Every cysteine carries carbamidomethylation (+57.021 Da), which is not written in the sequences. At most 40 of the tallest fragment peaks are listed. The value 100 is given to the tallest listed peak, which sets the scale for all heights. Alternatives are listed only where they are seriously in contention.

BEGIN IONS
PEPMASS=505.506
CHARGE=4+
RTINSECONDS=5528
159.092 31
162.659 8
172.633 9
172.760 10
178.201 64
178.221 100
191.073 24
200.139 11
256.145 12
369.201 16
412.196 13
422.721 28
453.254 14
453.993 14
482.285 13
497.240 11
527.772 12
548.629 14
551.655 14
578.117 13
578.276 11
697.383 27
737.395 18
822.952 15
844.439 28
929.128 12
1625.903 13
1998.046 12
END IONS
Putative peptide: AKM[Oxidation]GNFPWQVFTNIHGR (confidence 0.90)
PTMs: oxidation on M3; Theoretical neutral mass: 2017.9945 Da; Intensity explained: 32%; Bonds covered: 5 of 16; Protein match: Complement C1r subcomponent (C1R, F7DNJ5); Species: Macaca mulatta; Neutral mass: 2017.995 Da
Fragment matches: {"369.201": "y3", "482.285": "y4", "697.383": "y6", "844.439": "y7", "422.721": "y7(2+)", "200.139": "b2", "527.772": "y9-NH3(2+)", "412.196": "int. PWQ", "159.092": "immonium W"}

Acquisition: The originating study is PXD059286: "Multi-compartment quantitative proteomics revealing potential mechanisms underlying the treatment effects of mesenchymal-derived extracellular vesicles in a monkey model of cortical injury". Sample: Macaca mulatta. The sample: material: depleted plasma; health: cortical injury of primary motor cortex; time: 14 days after injury (before second infusion). Peptides were generated by digestion with trypsin. MS instrument: Orbitrap Fusion Lumos | fragmentation: HCD.